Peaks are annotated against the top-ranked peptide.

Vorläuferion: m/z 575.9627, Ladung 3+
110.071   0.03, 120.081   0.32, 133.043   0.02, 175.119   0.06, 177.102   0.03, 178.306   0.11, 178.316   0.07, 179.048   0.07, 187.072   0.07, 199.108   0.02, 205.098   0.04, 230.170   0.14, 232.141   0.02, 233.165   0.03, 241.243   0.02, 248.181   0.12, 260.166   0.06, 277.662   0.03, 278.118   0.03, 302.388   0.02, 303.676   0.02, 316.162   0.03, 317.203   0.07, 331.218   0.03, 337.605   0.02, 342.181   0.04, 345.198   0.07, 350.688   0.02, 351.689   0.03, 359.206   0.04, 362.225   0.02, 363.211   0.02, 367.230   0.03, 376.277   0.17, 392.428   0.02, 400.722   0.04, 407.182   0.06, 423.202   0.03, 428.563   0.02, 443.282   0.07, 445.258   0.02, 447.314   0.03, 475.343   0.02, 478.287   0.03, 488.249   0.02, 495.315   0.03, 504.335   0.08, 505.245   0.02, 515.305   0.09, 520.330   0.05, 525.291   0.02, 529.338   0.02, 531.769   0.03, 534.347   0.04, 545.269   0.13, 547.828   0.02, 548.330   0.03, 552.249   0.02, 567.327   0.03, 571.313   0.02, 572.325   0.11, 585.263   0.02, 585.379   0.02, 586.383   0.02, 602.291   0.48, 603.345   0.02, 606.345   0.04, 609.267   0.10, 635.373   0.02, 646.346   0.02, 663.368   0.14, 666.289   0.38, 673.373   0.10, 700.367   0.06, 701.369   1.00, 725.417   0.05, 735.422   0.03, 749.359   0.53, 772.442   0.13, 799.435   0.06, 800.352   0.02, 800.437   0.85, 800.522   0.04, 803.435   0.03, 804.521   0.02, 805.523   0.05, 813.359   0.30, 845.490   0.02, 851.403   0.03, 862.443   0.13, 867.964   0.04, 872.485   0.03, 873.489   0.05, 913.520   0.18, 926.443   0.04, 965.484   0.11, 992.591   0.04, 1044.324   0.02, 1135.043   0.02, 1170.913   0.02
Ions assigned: y1 +R = 175.12, y3 +TM[+15.9949] = 423.20, y4 +E = 552.25, y5 +G = 609.27, y6 +G = 666.29, y7 +F = 813.36, y7^2 = 407.18, y8 +I = 926.44, b1 +[+229.1629]-S = 317.20, b3 +PT = 515.31, b4 +G = 572.33, b5 +E = 701.37, b6 +V = 800.44, b7 +I = 913.52, y3-CH4SO = 359.21, y4-CH4SO = 488.25, y5-CH4SO = 545.27, y6-CH4SO = 602.29, y7-CH4SO = 749.36, y8-CH4SO = 862.44, a5 = 673.37, a6 = 772.44, int FG-CO = 177.10, int GE = 187.07, int PT = 199.11, int FG = 205.10, Imm-F = 120.08, whole tag = 230.17
First choice: [+229.1629]-SPTGEVIFGGETM[+15.9949]R
Match probability: 99%
Chemical formula: C71[13C]4H121N18[15N]O25S | Calculated monoisotopic mass: 1724.8606 Da | Bonds covered: 11 of 13 | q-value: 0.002 | Protein: Photosystem II CP43 reaction center protein (psbC, P56778) | Precursor neutral mass: 1724.866 Da

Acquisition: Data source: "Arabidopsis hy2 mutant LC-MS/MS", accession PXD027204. Sample species: Arabidopsis thaliana. Sample conditions: strain: Col-4; material: seedlings; genotype: wild type; medium: half-strength Murashige and Skoog, 1% sucrose, agar; fraction: 5. The sample was digested using trypsin. These are HCD spectra acquired on Orbitrap Fusion Lumos.